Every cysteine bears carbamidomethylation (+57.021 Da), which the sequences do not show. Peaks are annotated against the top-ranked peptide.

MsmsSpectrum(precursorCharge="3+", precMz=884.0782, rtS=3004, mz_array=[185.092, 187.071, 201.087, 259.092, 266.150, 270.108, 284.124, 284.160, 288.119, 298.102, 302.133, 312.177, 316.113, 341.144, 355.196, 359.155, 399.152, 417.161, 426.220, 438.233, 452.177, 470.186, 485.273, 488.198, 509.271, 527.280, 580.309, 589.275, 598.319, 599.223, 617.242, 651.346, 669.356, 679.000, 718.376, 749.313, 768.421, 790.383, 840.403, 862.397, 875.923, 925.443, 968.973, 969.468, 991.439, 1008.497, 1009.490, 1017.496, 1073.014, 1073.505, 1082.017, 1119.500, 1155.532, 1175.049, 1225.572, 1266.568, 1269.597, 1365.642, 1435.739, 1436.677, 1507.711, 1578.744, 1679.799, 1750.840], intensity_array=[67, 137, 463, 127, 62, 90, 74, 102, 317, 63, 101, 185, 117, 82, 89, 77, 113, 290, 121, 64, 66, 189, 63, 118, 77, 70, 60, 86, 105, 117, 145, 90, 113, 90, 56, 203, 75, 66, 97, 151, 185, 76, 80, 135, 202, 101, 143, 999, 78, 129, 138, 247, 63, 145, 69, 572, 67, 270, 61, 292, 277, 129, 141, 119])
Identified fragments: y18(2+) at 1017.496, y9 at 1266.568, b2 at 201.087, internal ETG at 288.119, y11 at 1436.677, internal ETGE at 417.161, y12 at 1507.711, y10 at 1365.642, y8 at 1119.500, y5 at 749.313, y7 at 991.439, b5-H2O at 470.186, y15(2+) at 875.923, y2 at 312.177, y6 at 862.397, b6 at 617.242, y21(2+) at 1175.049, y14 at 1679.799, y19(2+) at 1082.017, internal GE at 187.071, y17(2+)+i at 969.468, y19-NH3(2+) at 1073.505, y13 at 1578.744, internal EE at 259.092, y3 at 426.220, y15 at 1750.840, b5 at 488.198, internal GEE at 316.113, b6-H2O at 599.223, internal PSV at 284.160, b3 at 302.133, y18-H2O(2+) at 1008.497, y14(2+) at 840.403, internal ETG-H2O at 270.108, internal PSVA at 355.196, b4-H2O at 341.144, y17(2+) at 968.973, y19-H2O(2+) at 1073.014, b4 at 359.155, y16(2+) at 925.443, b3-H2O at 284.124, internal PSVATA at 527.280, y22(2+) at 1225.572, internal PS at 185.092, internal GEE-H2O at 298.102, internal PSV-H2O at 266.150
Sequences that fit:
1) AETGEEPSVATAAAVFQELCYNHR | 99%
Calculated monoisotopic mass: 2649.2129 Da
Precursor mass error: -0.1 ppm
Intensity explained: 85%
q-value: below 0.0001
Taxon: Nezara viridula
Precursor neutral mass: 2649.213 Da
Stretches of unproven order: A1-E2, C20-Y21, H23-R24

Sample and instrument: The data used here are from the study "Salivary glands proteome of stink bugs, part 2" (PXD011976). Species sampled: Nezara viridula. Salivary gland proteomes of two phytophagous stink bugs, the invasive brown marmorated stink bug and the native southern green stink bug, were characterised by LC-MS/MS to compare salivary protein functions relevant to plant-insect interactions. This part of the dataset holds the southern green stink bug sample. The sample: material: salivary glands; sex and stage: mature female; extract: soluble protein extract, trypsin digest. Proteins were proteolysed with trypsin. What were the spectra measured on? Q Exactive Plus.